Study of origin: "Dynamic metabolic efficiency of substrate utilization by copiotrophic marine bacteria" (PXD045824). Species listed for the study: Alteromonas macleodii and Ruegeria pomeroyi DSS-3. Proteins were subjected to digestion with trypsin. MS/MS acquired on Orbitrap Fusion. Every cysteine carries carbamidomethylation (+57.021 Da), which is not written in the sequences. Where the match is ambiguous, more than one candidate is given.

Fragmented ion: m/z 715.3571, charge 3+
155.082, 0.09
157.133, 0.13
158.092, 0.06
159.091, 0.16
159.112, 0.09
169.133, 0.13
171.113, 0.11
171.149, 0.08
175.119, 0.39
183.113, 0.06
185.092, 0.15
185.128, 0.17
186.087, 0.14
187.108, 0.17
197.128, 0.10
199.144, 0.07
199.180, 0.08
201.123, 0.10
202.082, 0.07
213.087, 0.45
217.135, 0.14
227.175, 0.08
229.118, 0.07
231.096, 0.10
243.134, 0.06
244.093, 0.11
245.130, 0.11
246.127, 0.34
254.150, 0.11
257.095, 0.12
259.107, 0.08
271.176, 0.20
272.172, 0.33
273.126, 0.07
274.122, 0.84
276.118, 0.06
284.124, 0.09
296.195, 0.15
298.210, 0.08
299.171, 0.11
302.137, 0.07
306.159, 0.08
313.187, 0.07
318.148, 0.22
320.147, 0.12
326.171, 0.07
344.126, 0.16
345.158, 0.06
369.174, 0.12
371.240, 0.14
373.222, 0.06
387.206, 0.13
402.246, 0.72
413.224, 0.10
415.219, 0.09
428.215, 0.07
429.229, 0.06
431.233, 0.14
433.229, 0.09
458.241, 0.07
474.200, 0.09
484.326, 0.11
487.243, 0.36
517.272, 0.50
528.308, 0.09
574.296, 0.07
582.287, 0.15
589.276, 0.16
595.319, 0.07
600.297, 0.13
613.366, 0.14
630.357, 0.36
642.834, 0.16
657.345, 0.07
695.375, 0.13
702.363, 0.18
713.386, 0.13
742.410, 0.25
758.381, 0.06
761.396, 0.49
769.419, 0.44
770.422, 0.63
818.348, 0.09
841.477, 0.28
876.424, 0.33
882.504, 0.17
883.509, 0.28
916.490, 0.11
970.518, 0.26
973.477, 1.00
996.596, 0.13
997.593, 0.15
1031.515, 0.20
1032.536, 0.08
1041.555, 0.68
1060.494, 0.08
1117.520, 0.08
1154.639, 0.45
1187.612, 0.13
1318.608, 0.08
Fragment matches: 175.119 -> y1 +R; 402.246 -> y4 +GAV; 517.272 -> y5 +D; 630.357 -> y6 +L; 761.396 -> y7 +M; 876.424 -> y8 +D; 973.477 -> y9 +P; 487.243 -> y9(2+); 1117.520 -> y11 +GS; 1318.608 -> y13 +SN; 186.087 -> b3 +GAG; 299.171 -> b4 +L; 428.215 -> b5 +E; 600.297 -> b7 +TA; 713.386 -> b8 +I; 582.287 -> b7-H2O; 695.375 -> b8-H2O; 158.092 -> a3; 271.176 -> a4; 244.093 -> internal-DGA; 298.210 -> internal-AIL; 344.126 -> internal-PDM; 415.219 -> internal-LETA
Candidate sequences:
1. GAGLETAILSNGSPDMLDGAVR - high
Modifications: none
Monoisotopic mass: 2143.0579 Da
Error: -3.9 ppm
From protein: (S)-2-haloacid dehalogenase (dehII, Q5LKE4)
Protein positions: 113-134
Organism: Ruegeria pomeroyi
Precursor neutral mass: 2143.049 Da
Residues the ladder does not order: G1-G3, T6-A7, S10-N11, G12-S13, G19-V21
Likely also present: ICIAEVEEIVPR [z=2] - 272.172 -> y2; 274.122 -> b2; 371.240 -> y3; 387.206 -> b3; 458.241 -> b4; 484.326 -> y4; 613.366 -> y5; 742.410 -> y6; 841.477 -> y7; 970.518 -> y8; 1041.555 -> y9; 1154.639 -> y10